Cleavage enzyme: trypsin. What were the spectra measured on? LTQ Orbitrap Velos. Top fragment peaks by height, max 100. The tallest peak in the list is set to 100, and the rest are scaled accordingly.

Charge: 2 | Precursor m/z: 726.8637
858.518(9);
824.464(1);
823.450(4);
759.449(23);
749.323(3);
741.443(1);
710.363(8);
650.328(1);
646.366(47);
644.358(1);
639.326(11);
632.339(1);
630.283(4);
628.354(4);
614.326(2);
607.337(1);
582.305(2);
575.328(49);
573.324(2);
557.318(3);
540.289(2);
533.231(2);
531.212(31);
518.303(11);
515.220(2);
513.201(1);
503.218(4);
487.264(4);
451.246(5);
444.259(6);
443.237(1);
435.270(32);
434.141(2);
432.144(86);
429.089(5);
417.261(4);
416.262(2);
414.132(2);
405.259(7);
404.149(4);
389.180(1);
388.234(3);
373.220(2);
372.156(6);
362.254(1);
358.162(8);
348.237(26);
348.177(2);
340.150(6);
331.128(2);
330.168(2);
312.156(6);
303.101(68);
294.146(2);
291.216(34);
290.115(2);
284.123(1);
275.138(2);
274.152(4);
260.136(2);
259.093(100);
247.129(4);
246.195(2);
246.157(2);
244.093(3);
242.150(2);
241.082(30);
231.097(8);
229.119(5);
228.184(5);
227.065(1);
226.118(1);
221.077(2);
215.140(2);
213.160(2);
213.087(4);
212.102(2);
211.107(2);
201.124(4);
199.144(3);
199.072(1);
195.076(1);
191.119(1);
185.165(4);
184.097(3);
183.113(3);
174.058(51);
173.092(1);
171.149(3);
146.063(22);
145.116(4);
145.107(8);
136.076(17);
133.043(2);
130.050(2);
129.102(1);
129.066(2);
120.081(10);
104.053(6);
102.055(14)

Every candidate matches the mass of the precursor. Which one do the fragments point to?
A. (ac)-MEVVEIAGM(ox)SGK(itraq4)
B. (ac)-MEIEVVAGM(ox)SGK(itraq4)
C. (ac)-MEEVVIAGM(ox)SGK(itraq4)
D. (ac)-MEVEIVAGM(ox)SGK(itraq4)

(ac)-MEEVVIAGM(ox)SGK(itraq4), labeled C. Matched b and y ions stand at 10 for A, 8 for B, 12 for C and 9 for D.

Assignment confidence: 0.99
Annotated peaks: 291.216 y1 +K(itraq4), 348.237 y2 +G, 435.270 y3 +S, 582.305 y4 +M(ox), 639.326 y5 +G, 710.363 y6 +A, 823.450 y7 +I, 174.058 b1 +(ac)-M, 303.101 b2 +E, 432.144 b3 +E, 531.212 b4 +V, 630.283 b5 +V, 417.261 y3-18, 518.303 y4-64, 575.328 y5-64, 646.366 y6-64, 759.449 y7-64, 858.518 y8-64, 414.132 b3-18, 513.201 b4-18, 146.063 a1, 404.149 a3, 503.218 a4, 129.066 int AG, 171.149 int VV-28, 185.165 int VI-28, 199.144 int VV, 201.124 int EV-28, 211.107 int EV-18, 213.160 int VI, 229.119 int EV, 231.097 int EE-28, 241.082 int EE-18, 242.150 int IAG, 259.093 int EE, 340.150 int EEV-18, 358.162 int EEV, 102.055 imm E, 104.053 imm M